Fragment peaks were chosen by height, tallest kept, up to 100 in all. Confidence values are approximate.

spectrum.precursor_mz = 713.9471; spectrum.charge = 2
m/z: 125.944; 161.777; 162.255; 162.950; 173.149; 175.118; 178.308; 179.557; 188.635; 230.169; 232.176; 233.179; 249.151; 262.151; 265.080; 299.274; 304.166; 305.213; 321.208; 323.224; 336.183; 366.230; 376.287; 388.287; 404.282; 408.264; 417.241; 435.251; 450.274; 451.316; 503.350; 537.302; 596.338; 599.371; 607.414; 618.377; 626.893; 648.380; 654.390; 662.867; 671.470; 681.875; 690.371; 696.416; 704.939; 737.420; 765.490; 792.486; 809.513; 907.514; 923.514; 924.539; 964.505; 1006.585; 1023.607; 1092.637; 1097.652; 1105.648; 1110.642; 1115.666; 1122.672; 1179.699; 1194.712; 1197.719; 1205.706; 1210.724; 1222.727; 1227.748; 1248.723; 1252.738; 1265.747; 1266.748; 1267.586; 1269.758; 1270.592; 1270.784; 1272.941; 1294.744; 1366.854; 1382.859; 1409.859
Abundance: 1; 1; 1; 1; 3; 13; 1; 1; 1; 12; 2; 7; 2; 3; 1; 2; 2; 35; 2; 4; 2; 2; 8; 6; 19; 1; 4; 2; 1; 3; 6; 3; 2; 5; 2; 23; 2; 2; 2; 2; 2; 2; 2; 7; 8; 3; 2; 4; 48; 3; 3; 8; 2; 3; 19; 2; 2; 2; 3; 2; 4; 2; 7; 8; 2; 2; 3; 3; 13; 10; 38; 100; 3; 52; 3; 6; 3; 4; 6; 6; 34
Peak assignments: 175.118 is y1, 305.213 is cleaved tag, 376.287 is a1, 404.282 is b1, 503.350 is b2, 607.414 is y2, 618.377 is b3, 626.893 is b6++, 704.939 is prec-H2O++, 792.486 is y4-NH3, 809.513 is y4, 907.514 is y5-NH3, 924.539 is y5, 1006.585 is y6-NH3, 1023.607 is y6
Ranking:
1. [+304.2071]-VVDTTK[+304.2071]R [fairly high, 90%]
Molecular formula: C50[13C]14H113N13[15N]4O18 | Monoisotopic mass: 1425.8801 Da | Precursor error: -0.3 ppm | Share of listed intensity explained: 32% | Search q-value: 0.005 | From protein: Titin (Ttn, A2ASS6) | Species: Mus musculus | Neutral mass: 1425.880 Da | Stretches of unproven order: none

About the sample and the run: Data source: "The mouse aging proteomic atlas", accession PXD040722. Sample: Mus musculus. The sample: strain: C57BL/6J; genotype: wild type; mixed in run: ages 6, 15, 24 and 30 months. The peptides result from digestion with trypsin. MS used: Orbitrap Fusion Lumos.